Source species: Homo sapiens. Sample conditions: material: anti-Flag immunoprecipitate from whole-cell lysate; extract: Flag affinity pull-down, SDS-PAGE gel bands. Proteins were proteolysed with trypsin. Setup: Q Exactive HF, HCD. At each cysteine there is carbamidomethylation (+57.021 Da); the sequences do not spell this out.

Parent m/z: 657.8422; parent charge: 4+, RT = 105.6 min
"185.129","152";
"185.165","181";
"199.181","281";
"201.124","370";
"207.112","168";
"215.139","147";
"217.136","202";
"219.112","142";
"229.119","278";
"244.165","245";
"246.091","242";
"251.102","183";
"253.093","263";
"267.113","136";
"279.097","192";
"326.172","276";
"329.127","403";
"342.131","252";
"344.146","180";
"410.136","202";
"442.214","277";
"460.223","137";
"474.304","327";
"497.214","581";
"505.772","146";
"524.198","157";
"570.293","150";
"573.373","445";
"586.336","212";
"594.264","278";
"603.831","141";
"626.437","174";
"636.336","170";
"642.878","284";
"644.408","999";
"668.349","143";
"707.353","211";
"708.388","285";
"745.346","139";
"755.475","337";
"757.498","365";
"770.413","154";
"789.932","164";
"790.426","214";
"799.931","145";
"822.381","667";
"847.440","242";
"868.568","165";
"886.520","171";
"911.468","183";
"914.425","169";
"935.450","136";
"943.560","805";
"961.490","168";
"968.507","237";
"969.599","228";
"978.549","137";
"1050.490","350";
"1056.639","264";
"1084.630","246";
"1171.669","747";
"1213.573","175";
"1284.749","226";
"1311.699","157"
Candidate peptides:
#1 DHPFPIDIDYMISDTLELLRPK, 0.99
PTMs: none | Monoisotopic mass: 2627.3305 Da | Bond coverage: 16 of 21 | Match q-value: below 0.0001 | Measured neutral mass: 2627.340 Da
Peaks accounted for:
244.165	y2
253.093	b2
326.172	int(PID)
344.146	int(DID)
410.136	int(DYM)
497.214	b4
570.293	int(PFPID)
586.336	y10(2+)
594.264	b5
626.437	y5
642.878	y11(2+)
707.353	b6
708.388	y12(2+)
755.475	y6
789.932	y13(2+)
822.381	b7
847.440	y14(2+)
868.568	y7
935.450	b8
961.490	y16(2+)
969.599	y8
1050.490	b9
1084.630	y9
1171.669	y10
1213.573	b10
1284.749	y11